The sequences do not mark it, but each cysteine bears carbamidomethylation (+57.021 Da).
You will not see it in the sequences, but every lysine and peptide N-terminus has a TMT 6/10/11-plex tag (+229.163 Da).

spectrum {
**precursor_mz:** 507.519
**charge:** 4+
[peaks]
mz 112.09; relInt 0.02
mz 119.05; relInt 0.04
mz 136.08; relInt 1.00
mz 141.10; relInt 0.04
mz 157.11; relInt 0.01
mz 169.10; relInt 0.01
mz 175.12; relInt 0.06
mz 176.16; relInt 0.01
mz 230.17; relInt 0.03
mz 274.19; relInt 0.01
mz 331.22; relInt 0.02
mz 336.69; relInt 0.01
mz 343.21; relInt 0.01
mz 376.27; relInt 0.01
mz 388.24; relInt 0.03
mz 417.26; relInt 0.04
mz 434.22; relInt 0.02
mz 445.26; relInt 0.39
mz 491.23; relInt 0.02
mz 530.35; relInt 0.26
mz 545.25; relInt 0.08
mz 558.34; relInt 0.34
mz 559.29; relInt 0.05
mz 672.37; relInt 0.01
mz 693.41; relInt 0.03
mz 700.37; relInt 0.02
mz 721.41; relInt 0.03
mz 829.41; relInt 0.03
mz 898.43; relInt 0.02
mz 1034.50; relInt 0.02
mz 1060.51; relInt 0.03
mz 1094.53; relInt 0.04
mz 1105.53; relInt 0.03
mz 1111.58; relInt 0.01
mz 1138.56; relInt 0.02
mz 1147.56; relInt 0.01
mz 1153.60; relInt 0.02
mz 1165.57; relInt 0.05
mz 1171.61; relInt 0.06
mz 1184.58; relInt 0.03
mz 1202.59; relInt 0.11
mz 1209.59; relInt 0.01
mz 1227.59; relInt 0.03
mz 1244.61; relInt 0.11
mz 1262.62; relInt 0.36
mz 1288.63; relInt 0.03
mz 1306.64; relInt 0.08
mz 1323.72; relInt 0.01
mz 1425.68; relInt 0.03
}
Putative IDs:
1. TGGLYPAPLTIIECVR, carrying a calcium ion in place of two protons (+37.947 Da) at an undetermined site 90%
Taxon: Nematostella vectensis
Assigned peaks:
136.08,imm. Y
445.26,b3
558.34,b4
530.35,a4
1306.64,y11
175.12,y1
141.10,internal PA-CO
417.26,a3
230.17,tag ion
1288.63,y11-H2O
388.24,b2
721.41,b5
693.41,a5
434.22,y3
1138.56,y9
112.09,imm. R-NH3
331.22,b1
169.10,internal PA
157.11,y1-H2O
274.19,y2
1209.59,y10

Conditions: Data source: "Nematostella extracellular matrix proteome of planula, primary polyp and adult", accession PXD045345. The sample under study is from Nematostella vectensis. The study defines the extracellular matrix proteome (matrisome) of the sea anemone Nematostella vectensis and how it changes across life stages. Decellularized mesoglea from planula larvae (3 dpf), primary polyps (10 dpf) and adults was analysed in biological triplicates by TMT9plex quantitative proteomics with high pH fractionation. Peptides were generated by digestion with trypsin. Run on Q Exactive.